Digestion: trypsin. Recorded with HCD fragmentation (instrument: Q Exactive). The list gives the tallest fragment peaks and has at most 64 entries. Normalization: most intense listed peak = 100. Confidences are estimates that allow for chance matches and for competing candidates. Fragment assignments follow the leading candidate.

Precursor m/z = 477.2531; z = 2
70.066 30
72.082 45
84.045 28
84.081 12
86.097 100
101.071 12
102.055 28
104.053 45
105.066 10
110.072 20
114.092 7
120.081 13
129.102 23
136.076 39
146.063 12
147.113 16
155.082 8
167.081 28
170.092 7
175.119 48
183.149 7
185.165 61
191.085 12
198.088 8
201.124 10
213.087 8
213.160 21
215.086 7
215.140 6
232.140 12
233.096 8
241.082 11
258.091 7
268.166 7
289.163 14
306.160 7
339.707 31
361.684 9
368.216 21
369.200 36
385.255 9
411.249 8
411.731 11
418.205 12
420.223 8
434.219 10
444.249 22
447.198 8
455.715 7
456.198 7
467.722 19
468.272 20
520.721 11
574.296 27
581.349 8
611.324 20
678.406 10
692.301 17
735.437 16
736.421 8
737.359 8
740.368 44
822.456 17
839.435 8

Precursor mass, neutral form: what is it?
Subtract 1.00728 from the m/z and multiply the result by 2: 952.492 Da.

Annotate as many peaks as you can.
* 70.066 = immonium P
* 72.082 = immonium V
* 86.097 = immonium L/I
* 104.053 = immonium M
* 110.072 = immonium H
* 155.082 = int. GP
* 175.119 = y1
* 185.165 = int. LV-CO
* 191.085 = a2
* 213.160 = int. LV
* 232.140 = y2
* 258.091 = b3-H2O
* 268.166 = int. GPL
* 339.707 = y6(2+)
* 361.684 = b7(2+)
* 368.216 = y7(2+)
* 369.200 = y3
* 411.731 = y8(2+)
* 468.272 = y4
* 581.349 = y5
* 678.406 = y6
* 822.456 = y8

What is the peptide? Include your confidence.
1) MSGPLVHGR: near certain, 99%

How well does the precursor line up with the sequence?
Referenced to the computed m/z of 477.2529, the error is +0.4 ppm.